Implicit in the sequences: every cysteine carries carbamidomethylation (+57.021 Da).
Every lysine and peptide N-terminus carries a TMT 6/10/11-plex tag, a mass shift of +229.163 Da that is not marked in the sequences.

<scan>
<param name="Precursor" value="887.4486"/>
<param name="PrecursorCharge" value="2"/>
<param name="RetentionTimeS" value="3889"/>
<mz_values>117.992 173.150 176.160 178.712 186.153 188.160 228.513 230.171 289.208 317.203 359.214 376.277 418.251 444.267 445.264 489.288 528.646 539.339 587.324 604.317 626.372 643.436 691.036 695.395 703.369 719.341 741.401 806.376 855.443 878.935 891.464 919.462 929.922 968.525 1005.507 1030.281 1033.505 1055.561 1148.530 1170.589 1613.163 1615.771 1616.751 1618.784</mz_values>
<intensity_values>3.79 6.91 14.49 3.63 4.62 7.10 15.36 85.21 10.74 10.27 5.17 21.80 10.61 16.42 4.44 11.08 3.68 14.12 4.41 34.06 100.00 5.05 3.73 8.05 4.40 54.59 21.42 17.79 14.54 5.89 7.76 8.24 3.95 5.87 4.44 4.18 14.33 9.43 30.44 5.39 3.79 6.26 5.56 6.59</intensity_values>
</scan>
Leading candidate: STADDSLNN[Deamidated]SYK
Confidence: 0.99
Modified residues: deamidation on N9 | Molecular formula: C69[13C]8H122N16[15N]2O29 | Calculated mass: 1772.8834 Da | Precursor mass error: -0.4 ppm | Share of listed intensity explained: 78% | Cleavages seen: 11 of 11 | Source protein: Mitochondrial genome maintenance protein MGM101 (MGM101, P32787) | Residues the ladder does not order: none
Explained peaks: whole tag at 230.17, a1 at 289.21, b1 at 317.20, y1 at 376.28, b2 at 418.25, b3 at 489.29, y2 at 539.34, b4 at 604.32, y3 at 626.37, b5 at 719.34, y4 at 741.40, b6 at 806.38, y5 at 855.44, p-NH3 2+ at 878.94, a7 at 891.46, b7 at 919.46, y6 at 968.53, a8 at 1005.51, b8 at 1033.51, y7 at 1055.56, b9 at 1148.53, y8 at 1170.59

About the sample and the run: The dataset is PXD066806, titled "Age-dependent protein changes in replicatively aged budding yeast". In terms of species, the sample is from Saccharomyces cerevisiae. Sample conditions: strain: BY4743 (diploid); material: isolated nuclei. The sample was digested using trypsin. The mass spectrometer was Q Exactive.